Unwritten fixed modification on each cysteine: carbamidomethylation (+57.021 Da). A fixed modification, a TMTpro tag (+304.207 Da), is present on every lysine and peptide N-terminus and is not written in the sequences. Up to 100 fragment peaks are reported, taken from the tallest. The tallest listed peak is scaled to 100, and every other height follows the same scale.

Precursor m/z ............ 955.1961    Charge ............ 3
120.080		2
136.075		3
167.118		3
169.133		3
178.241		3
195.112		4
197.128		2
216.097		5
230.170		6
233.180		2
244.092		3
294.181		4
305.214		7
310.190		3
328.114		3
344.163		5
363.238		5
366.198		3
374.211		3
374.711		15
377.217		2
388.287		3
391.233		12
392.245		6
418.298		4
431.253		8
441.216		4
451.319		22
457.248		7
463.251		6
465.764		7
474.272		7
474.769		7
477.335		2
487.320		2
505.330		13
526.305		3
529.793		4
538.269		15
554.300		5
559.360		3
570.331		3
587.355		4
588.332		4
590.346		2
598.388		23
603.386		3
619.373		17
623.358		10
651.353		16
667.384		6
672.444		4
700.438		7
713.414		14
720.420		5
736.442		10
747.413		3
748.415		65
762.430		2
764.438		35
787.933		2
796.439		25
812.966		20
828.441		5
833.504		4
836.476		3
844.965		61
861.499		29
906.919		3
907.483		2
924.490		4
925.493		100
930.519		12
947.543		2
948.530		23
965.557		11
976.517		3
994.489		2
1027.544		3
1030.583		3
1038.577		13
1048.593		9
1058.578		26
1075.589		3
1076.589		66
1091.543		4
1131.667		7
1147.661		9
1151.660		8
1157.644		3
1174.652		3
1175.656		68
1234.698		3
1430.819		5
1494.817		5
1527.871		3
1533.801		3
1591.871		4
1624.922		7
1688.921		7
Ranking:
* SINELSQVPPPVM(+15.99)LLPDDFK (prob. 98%)
Modified residues: oxidation on M13
Formula: C118[13C]14H213N25[15N]4O38S
Error: -1.2 ppm
Explained intensity: 81%
Cleavages seen: 17 of 19
Protein's organism: Homo sapiens
Neutral mass: 2862.566 Da
Cleavage: one end was not made by the enzyme
Order not shown by the fragments: P11-M13
Peak assignments: {"y5": 925.493, "b8": 1175.656, "b7": 1076.589, "b4": 748.415, "y12²⁺": 844.965, "y11-CH4SO²⁺": 764.438, "b5": 861.499, "y16²⁺": 1058.578, "y11²⁺": 796.439, "b6": 948.530, "y2": 598.388, "y1": 451.319, "y12-CH4SO²⁺": 812.966, "b3": 619.373, "PPPVM(+15.99)L internal": 651.353, "PPPVM(+15.99) internal": 538.269, "y3": 713.414, "b2": 505.330, "y6": 1038.577, "VPPP internal": 391.233, "b6-H2O": 930.519, "a7": 1048.593, "a8": 1147.661, "y7": 1151.660, "y12": 1688.921, "cleaved tag": 305.214, "y12-CH4SO": 1624.922, "PVM(+15.99)L internal": 457.248, "b1": 392.245, "PPVM(+15.99)LL internal": 667.384, "y5²⁺": 463.251, "y4": 828.441, "PPVM(+15.99)L internal": 554.300, "PVM(+15.99) internal": 344.163, "SQ internal": 216.097, "y10": 1494.817, "a4": 720.420, "y10-CH4SO": 1430.819, "y11": 1591.871, "a5": 833.504, "PP internal": 195.112, "PPVM(+15.99) internal": 441.216, "VPP internal": 294.181, "y11-CH4SO": 1527.871, "y8-CH4SO": 1234.698, "b8-H2O": 1157.644, "PDD internal": 328.114, "NE internal": 244.092, "M(+15.99)LL internal": 374.211, "VP-CO internal": 169.133, "PP-CO internal": 167.118, "PVM(+15.99)LL internal": 570.331, "y5-H2O": 907.483, "immonium F": 120.080, "a2": 477.335, "b2-H2O": 487.320, "VP internal": 197.128}

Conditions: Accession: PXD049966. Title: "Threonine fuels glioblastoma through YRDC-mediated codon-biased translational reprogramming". The analysed material came from Homo sapiens. Sample details: strain: GSC456; material: glioblastoma stem cells; health: glioblastoma; fraction: 04. The proteins underwent trypsin digestion. These are HCD spectra acquired on Orbitrap Fusion Lumos.